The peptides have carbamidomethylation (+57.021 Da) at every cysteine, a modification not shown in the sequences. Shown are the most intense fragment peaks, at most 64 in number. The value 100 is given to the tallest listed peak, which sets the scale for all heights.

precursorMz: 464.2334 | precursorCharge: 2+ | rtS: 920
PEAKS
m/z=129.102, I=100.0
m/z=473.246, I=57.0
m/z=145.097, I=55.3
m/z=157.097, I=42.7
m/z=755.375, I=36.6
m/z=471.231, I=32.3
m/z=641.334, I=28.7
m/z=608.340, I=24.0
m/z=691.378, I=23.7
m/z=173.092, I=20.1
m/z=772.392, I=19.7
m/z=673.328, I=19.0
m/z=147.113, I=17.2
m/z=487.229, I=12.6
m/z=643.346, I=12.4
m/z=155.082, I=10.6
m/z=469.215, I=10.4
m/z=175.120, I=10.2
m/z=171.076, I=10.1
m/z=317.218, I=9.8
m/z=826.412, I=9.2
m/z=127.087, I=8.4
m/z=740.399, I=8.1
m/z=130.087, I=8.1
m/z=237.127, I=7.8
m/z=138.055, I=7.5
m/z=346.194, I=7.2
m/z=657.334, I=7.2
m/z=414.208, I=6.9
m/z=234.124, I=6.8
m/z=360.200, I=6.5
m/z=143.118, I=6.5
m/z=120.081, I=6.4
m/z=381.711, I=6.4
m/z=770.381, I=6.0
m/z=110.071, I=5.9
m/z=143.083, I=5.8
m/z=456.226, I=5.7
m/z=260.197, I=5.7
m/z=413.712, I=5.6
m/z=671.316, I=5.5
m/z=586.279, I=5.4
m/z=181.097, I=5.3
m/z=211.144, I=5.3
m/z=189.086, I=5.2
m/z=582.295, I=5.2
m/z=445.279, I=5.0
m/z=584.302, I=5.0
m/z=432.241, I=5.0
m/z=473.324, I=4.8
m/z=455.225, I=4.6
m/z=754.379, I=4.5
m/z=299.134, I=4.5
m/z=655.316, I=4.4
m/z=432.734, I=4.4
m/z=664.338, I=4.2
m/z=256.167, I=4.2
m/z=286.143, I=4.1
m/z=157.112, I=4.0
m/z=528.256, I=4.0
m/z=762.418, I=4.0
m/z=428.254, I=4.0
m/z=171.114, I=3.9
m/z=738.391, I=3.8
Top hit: TAM[Oxidation]YQGLK - very strong
PTMs: oxidation on M3
Chemical formula: C40H66N10O13S
Calculated mass: 926.4532 Da
Error: -1.0 ppm
Intensity explained: 44%
Bonds covered: 7 of 7
Protein's organism: Rattus norvegicus
Measured neutral mass: 926.452 Da
Specificity: one end was not made by the enzyme
Stretches of unproven order: none
Fragment annotation:
m/z 129.102: y1-H2O+
m/z 130.087: y1-NH3+
m/z 145.097: a2+
m/z 147.113: y1+
m/z 155.082: b2-H2O+
m/z 173.092: b2+
m/z 260.197: y2+
m/z 317.218: y3+
m/z 381.711: y7-CH4SO++
m/z 413.712: y7++
m/z 428.254: y4-NH3+
m/z 445.279: y4+
m/z 455.225: parent-H2O++
m/z 608.340: y5+
m/z 691.378: y6-CH4SO+
m/z 755.375: y6+
m/z 762.418: y7-CH4SO+
m/z 826.412: y7+

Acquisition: Taxon: Rattus norvegicus. Sample details: material: decellularized polycaprolactone fiber reinforced biotube. The proteins were cleaved with trypsin. Spectra from Orbitrap Fusion, fragmentation method HCD.